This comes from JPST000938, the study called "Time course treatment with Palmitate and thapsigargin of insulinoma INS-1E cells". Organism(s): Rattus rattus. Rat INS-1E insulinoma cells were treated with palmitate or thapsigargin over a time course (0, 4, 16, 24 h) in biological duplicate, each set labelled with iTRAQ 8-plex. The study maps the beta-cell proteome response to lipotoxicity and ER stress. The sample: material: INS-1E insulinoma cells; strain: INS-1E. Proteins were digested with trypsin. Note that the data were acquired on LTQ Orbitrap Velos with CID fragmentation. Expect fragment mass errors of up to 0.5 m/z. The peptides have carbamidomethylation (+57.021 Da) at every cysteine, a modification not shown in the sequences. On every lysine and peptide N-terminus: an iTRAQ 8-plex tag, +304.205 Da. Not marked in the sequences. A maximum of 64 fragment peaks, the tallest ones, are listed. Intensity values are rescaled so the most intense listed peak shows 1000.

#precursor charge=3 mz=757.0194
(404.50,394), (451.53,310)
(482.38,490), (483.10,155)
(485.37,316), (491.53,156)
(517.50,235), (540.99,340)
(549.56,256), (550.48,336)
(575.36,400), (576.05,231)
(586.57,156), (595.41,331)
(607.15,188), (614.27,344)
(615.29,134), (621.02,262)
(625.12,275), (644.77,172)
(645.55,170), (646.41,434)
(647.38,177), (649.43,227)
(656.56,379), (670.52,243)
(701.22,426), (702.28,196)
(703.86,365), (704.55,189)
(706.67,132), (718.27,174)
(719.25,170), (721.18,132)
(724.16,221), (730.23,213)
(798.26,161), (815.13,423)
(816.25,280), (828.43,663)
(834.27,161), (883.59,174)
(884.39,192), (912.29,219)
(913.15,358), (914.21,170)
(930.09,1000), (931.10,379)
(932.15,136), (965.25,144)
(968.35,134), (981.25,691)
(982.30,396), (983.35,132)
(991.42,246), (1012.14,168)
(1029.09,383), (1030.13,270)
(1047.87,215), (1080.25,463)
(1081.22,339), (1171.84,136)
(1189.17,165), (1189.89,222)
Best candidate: VLESTM[+15.9949]VCVDNSEYM[+15.9949]R (firm, 99%)
Molecular formula: C86[13C]7H153N24[15N]O34S3; Calculated mass: 2268.0379 Da; Intensity explained: 43%; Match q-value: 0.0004; From protein: 26S proteasome non-ATPase regulatory subunit 4 (Psmd4, A6K2U1); Residues: 2-17; Precursor neutral mass: 2268.036 Da
Annotated peaks: y9^2 595.41, y4 614.27, y4+i 615.29, b8^2 621.02, y10^2 644.77, b3 646.41, b3+i 647.38, b9^2 670.52, y5 701.22, y5+i 702.28, y11^2 718.27, y6-NH3 798.26, y6 815.13, y6+i 816.25, b12^2 828.43, b5 834.27, y7-H2O 912.29, y7 930.09, y7+i 931.10, b6 981.25, b6+i 982.30, b15^2 1047.87, y9 1189.17